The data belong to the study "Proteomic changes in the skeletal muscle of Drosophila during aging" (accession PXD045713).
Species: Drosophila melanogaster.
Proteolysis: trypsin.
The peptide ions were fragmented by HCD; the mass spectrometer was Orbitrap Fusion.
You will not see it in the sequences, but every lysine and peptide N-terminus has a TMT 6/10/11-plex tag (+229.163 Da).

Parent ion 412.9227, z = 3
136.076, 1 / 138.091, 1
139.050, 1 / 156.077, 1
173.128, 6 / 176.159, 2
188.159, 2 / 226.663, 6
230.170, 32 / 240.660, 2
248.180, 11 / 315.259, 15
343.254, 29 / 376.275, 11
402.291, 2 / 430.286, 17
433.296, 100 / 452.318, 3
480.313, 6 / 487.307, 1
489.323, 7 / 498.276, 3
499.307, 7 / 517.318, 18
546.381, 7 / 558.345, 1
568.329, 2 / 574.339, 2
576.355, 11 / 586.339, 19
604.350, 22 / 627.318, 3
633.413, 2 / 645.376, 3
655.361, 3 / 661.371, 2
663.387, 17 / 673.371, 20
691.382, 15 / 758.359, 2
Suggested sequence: ISSSSIGK
Confidence in the match: 0.99
Lower-ranked matches: nothing close
Modifications: only the fixed ones | Formula: C48[13C]8H99N11[15N]2O17 | Calculated monoisotopic mass: 1235.7491 Da | Error: -2.3 ppm | Intensity explained: 85% | Cleavages seen: 7 of 7 | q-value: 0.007 | Source protein: Protein Obscurin (Obsc, A8DYP0) | Taxon: Drosophila melanogaster | Measured neutral mass: 1235.746 Da
Explained peaks:
m/z 376.275: y1
m/z 433.296: y2
m/z 546.381: y3
m/z 633.413: y4
m/z 343.254: b1
m/z 430.286: b2
m/z 517.318: b3
m/z 604.350: b4
m/z 691.382: b5
m/z 499.307: b3-18
m/z 586.339: b4-18
m/z 673.371: b5-18
m/z 315.259: a1
m/z 402.291: a2
m/z 489.323: a3
m/z 576.355: a4
m/z 663.387: a5
m/z 230.170: intact tag